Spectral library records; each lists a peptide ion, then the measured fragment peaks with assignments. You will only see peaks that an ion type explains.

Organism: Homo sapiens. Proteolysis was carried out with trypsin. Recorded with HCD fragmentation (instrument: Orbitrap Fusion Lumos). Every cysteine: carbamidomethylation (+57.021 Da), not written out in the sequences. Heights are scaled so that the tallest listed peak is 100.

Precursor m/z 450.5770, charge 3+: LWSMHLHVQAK
[129.10, 100] = y1-H2O
[130.09, 40] = y1-NH3
[147.11, 43] = y1
[159.09, 85] = imm(W)
[272.18, 57] = a2
[300.17, 44] = b2
[356.14, 58] = int SMH
[416.74, 58] = y7²⁺
[445.28, 51] = y4
[525.78, 65] = y9²⁺
[582.34, 48] = y5
[695.42, 50] = y6
[832.48, 57] = y7
Match probability: 0.99

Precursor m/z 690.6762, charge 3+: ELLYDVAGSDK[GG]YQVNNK
[215.14, 100] = a2
[243.13, 69] = b2
[279.10, 53] = int YD
[338.21, 32] = b3-H2O
[375.20, 59] = y3
[474.27, 41] = y4
[602.33, 39] = y5
[616.30, 35] = b5-H2O
[669.33, 48] = y11²⁺
[718.86, 61] = y12²⁺
[765.38, 56] = y6
[776.37, 77] = y13²⁺
[1122.53, 59] = y8
[1266.61, 100] = y10
[1337.65, 99] = y11
Match probability: 0.99